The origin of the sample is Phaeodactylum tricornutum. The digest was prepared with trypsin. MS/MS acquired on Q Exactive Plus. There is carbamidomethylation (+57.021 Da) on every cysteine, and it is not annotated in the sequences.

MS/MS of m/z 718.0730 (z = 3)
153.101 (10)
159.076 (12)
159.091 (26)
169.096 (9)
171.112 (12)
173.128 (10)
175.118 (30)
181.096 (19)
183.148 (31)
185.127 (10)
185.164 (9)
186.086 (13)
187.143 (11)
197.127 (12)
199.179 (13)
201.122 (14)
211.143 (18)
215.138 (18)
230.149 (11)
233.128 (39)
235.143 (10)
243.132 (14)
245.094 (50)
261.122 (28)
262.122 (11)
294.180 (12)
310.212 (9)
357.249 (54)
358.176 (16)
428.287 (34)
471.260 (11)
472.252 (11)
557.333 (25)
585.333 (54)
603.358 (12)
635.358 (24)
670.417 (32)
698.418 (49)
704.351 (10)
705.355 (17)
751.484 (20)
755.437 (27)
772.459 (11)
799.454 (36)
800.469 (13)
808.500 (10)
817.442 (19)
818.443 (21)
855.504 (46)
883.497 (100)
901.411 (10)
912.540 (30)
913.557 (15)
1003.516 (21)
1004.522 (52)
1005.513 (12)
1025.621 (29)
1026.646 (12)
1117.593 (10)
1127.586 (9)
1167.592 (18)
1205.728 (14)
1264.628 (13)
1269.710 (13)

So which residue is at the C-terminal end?
K, lysine.

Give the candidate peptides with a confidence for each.
SRDLLIGQPM(+15.99)LLELEAPIK (very high, 99%)

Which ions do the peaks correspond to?
357.249 = y3, 358.176 = internal-PM(+15.99)L, 428.287 = y4, 471.260 = internal-PM(+15.99)LL, 472.252 = b4, 557.333 = y5, 585.333 = b5, 603.358 = y11-CH4SO^2, 635.358 = y11^2, 670.417 = y6, 698.418 = b6, 755.437 = b7, 799.454 = y7, 855.504 = a8, 883.497 = b8, 912.540 = y8, 1025.621 = y9, 1127.586 = b10, 1269.710 = y11

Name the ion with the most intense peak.
That peak, m/z 883.497, is b8: the first 8 residues (SRDLLIGQ), charge 1+.

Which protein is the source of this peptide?
Serine/threonine-protein phosphatase (PHATRDRAFT_50645, B7FRF1), residues 52 to 70.